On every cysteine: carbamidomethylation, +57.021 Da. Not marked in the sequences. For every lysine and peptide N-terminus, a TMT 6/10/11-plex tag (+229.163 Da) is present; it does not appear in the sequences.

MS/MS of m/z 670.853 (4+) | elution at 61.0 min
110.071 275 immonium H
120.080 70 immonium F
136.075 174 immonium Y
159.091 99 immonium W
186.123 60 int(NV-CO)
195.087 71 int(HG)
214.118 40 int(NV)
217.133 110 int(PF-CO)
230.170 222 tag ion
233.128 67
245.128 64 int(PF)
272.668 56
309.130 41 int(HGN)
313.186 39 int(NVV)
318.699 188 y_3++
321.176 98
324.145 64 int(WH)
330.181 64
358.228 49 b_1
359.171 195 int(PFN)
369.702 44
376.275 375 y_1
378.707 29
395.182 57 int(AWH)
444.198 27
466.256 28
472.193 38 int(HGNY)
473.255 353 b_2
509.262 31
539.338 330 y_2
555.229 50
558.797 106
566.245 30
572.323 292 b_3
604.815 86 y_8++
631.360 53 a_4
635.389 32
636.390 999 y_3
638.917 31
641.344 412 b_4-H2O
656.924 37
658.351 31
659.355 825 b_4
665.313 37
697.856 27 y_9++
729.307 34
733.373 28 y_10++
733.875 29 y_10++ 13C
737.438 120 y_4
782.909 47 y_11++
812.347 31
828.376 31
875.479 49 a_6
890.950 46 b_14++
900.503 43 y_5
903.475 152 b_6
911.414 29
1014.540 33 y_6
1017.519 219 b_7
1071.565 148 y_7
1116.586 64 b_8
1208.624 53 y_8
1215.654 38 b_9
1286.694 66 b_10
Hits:
  QDVSPFNVVAWHGNYTPYK, probability 0.99
PTMs: only the fixed ones
Formula: C120[13C]8H184N28[15N]2O33
Calculated mass: 2679.3851 Da
Explained intensity: 88%
Measured neutral mass: 2679.383 Da
Order not shown by the fragments: P5-F6

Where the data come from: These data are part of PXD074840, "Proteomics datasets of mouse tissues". The biological material was derived from Mus musculus. Sample details: strain: C57BL/6N; sex: male and female mixed in TMT set. Proteins were cut into peptides with trypsin. Run on Orbitrap Exploris 240, fragmented with HCD.